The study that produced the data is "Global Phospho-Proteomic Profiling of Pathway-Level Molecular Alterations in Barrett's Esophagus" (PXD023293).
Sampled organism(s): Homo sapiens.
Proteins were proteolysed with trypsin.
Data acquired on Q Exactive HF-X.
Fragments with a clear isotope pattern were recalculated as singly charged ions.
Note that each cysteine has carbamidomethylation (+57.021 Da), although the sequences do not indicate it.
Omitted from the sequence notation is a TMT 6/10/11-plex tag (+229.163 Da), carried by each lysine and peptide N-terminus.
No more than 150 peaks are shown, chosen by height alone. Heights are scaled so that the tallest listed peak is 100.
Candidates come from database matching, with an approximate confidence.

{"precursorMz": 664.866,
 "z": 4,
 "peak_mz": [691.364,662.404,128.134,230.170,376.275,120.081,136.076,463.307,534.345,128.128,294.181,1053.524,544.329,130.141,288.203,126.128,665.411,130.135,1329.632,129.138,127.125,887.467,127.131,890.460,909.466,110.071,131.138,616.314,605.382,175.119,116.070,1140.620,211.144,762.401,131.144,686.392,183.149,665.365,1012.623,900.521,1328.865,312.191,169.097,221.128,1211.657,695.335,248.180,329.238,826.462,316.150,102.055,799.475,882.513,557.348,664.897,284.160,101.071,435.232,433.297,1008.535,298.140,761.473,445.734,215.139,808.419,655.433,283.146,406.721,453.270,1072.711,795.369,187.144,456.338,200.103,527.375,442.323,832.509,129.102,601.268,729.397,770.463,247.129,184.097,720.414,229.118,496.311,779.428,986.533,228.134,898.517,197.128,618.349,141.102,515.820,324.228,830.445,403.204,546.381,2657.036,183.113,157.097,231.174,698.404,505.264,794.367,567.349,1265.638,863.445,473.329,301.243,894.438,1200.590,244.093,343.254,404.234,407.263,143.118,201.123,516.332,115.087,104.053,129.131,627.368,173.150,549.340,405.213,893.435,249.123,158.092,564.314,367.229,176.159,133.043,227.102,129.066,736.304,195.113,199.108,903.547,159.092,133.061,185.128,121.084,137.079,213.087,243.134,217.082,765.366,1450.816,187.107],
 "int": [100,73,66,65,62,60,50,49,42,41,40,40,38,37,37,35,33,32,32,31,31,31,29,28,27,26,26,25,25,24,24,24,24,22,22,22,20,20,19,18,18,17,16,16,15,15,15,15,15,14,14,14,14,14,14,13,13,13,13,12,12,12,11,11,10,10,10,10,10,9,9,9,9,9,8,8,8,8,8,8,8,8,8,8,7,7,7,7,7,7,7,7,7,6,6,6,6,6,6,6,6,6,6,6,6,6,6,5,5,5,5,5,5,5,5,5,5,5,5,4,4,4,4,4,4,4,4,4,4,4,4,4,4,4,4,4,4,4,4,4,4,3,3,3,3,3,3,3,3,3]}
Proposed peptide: VSQM[+15.9949]AQYFEPLTLAAVGAASK (99%)
Mods: oxidation on M4; Species: Homo sapiens; Measured neutral mass: 2655.435 Da; Order not fixed by the main ion series: S2-Q3, P10-L13
Peak labels: 101.07 [immonium Q], 102.06 [immonium E], 104.05 [immonium M], 120.08 [immonium F], 121.08 [immonium F isotope], 126.13 [reporter], 127.13 [reporter], 127.13 [reporter], 128.13 [reporter], 128.13 [reporter], 129.13 [reporter], 129.14 [reporter], 130.14 [reporter], 130.14 [reporter], 131.14 [reporter], 131.14 [reporter], 136.08 [immonium Y], 137.08 [immonium Y isotope], 200.10 [internal GAA], 228.13 [internal AVG], 230.17 [cleaved tag], 231.17 [cleaved tag isotope], 294.18 [internal PLT-H2O], 301.24 [a1], 312.19 [internal PLT], 329.24 [b1], 376.28 [y1], 463.31 [y2], 496.31 [internal PLTLA], 516.33 [a3], 534.35 [y3], 544.33 [b3], 567.35 [internal PLTLAA], 605.38 [y4], 627.37 [b4-CH4SO], 662.40 [y5], 691.36 [b4], 698.40 [b5-CH4SO], 720.41 [y13-NH3 2+], 761.47 [y6], 762.40 [b5], 826.46 [b6-CH4SO], 832.51 [y7], 890.46 [b6], 903.55 [y8], 1053.52 [b7], 1200.59 [b8], 1265.64 [b9-CH4SO], 1329.63 [b9]